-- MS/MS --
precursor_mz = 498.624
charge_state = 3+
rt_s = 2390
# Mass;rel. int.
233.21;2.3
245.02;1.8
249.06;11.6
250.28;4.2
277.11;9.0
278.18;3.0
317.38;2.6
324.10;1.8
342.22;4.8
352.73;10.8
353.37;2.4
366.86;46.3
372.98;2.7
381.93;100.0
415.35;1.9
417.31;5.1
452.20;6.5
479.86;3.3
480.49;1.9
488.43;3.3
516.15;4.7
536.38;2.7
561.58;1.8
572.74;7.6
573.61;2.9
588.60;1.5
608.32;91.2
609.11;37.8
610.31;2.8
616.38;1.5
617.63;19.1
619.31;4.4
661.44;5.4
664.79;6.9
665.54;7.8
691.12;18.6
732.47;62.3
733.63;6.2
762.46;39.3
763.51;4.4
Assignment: LFRPFAPEYLLK
Assignment confidence: 0.99
Modifications: none | Theoretical neutral mass: 1492.8442 Da | Bond coverage: 5 of 11 | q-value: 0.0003
Fragment ions:
mz,ion
233.21,a2
366.86,b6^2
381.93,y6^2
479.86,b8^2
536.38,y4
617.63,y10^2
661.44,b5
691.12,y11^2
732.47,b6
733.63,b6 M+1
762.46,y6
763.51,y6 M+1

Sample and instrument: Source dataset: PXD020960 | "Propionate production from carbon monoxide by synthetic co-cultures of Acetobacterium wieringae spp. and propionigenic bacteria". Organisms in this study: Acetobacterium wieringae and Anaerotignum neopropionicum DSM 3847. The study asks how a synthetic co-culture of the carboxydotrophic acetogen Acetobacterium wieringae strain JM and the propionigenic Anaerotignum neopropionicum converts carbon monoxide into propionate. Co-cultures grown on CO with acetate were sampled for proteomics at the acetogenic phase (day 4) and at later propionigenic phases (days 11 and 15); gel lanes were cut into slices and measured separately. Sample conditions: strain: Acetobacterium wieringae strain JM + Anaerotignum neopropionicum DSM 3847; material: cell pellet; treatment: carbon monoxide with 20 mM acetate; medium: basal medium with 1 mM formate, 0.1 g/L yeast extract, 20 mM acetate, CO/N2/CO2 (50:30:20) headspace; time: day 4; extract: SDS lysate, in-gel trypsin digest; fraction: gel slice 1. Protease used: trypsin. MS/MS on LTQ Orbitrap, fragmentation by CID. Low-resolution MS/MS; allow 0.5 m/z on fragment masses.